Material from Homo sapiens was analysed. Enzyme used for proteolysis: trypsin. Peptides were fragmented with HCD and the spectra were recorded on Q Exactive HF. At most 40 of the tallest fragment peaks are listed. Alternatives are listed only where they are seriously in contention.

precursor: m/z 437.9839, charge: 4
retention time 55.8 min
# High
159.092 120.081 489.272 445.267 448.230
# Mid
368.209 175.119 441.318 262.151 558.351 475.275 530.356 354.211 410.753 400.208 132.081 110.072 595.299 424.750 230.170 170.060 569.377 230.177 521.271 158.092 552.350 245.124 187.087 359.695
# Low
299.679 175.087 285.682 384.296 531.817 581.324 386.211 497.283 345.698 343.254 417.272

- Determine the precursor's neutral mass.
  Neutral mass: 1747.906 Da; formula: (m/z − 1.00728) × 4.

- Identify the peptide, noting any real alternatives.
  (+229.16)-M(+15.99)REHLELFWSR
Confidence: 0.99

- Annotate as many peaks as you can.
  110.072 = H immonium | 120.081 = F immonium | 158.092 = y1-NH3 | 159.092 = W immonium | 175.119 = y1 | 230.170 = intact tag | 245.124 = y2-NH3 | 262.151 = y2 | 400.208 = b4++ | 448.230 = y3 | 521.271 = b6++ | 595.299 = y4